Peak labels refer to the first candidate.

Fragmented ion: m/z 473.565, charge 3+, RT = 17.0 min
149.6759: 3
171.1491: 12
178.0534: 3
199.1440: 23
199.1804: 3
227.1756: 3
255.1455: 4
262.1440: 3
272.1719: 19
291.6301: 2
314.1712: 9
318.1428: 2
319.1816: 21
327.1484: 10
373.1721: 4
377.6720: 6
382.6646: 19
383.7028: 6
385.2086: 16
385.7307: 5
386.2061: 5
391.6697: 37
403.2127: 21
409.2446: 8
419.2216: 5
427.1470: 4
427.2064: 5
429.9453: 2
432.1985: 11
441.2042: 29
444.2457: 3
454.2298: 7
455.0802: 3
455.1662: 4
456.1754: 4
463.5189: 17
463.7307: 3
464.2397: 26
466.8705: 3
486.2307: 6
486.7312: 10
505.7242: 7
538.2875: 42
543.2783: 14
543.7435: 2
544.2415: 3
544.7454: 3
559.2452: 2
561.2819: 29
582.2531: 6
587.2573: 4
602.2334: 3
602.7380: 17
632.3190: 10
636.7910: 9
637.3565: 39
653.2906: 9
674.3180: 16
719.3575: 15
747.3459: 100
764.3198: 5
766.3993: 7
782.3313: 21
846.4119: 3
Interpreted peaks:
b(5)++: 291.6301
b(6)-H2O++: 318.1428
y(5)++: 319.1816
b(6)++: 327.1484
b(7)-H2O++: 382.6646
y(6)++: 383.7028
b(7)++: 391.6697
y(3): 409.2446
y(7)++: 419.2216
b(8)-H2O++: 432.1985
b(8)++: 441.2042
b(9)++: 505.7242
y(4): 538.2875
b(5): 582.2531
b(10)++: 587.2573
b(11)++: 636.7910
y(5): 637.3565
b(6): 653.2906
b(7)-H2O: 764.3198
y(6): 766.3993
b(7): 782.3313
Hits: {"IHDTDAEVEYVK": "99%"}
Chemical formula: C62H95N15O23
Bonds covered: 7 of 11

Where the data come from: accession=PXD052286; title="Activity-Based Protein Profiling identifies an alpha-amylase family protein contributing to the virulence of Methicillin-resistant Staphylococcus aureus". In terms of species, the sample is from Staphylococcus aureus. Proteolytic enzyme: trypsin. Data were collected with CID fragmentation on LTQ Orbitrap.